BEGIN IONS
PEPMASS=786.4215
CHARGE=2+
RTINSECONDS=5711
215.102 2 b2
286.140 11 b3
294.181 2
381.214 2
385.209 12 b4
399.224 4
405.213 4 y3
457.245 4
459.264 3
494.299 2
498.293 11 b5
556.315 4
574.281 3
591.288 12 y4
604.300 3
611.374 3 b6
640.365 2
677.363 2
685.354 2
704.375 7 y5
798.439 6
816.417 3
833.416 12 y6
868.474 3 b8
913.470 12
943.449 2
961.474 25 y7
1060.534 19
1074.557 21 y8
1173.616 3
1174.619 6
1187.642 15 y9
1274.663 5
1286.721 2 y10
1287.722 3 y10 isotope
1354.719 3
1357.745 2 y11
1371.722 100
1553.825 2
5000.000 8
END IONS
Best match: DVAVLIQEIWTER, probability 99%
Mods: none; Monoisotopic mass: 1570.8355 Da; Intensity explained: 41%; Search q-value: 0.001; Neutral mass: 1570.828 Da; Residues the ladder does not order: D1-V2, T11-R13

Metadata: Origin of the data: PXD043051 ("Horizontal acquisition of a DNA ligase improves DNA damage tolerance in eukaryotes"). Species: Adineta vaga. Conditions of this sample: material: whole animal soluble protein extract. The proteins were cleaved with trypsin. Acquired on timsTOF Pro.